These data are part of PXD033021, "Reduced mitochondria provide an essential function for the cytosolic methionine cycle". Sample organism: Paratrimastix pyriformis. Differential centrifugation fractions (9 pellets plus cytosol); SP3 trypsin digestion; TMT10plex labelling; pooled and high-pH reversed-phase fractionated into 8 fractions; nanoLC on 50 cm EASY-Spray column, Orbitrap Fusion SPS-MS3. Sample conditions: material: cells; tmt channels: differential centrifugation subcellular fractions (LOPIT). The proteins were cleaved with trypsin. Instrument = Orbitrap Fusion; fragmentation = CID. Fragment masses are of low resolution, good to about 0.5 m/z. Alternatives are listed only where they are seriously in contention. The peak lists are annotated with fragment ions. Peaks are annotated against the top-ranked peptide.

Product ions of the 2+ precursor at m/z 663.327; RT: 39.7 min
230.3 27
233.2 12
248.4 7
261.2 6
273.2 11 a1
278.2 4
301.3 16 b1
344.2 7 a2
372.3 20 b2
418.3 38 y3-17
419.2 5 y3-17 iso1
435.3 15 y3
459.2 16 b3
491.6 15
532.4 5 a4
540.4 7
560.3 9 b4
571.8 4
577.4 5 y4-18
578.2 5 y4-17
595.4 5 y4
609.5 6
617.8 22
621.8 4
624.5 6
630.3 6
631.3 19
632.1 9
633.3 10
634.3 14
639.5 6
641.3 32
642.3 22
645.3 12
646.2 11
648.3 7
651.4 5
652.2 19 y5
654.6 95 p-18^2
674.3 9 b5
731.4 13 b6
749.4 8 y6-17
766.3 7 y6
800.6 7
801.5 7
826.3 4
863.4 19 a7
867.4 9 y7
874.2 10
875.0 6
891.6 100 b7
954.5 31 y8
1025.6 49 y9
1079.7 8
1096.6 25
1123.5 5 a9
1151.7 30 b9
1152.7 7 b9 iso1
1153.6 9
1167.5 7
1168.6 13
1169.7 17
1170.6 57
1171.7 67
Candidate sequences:
#1 (tmt)-AASTNGC(cam)PYR: 99%
Modified residues: a TMT 6/10/11-plex tag on the N-terminus and carbamidomethylation on C7 | Backbone bonds with an ion: 8 of 9 | Source protein: S-adenosyl-L-methionine-dependent methyltransferases superfamily protein (PAPYR_4433, A0ABQ8UN05) | Protein's organism: Paratrimastix pyriformis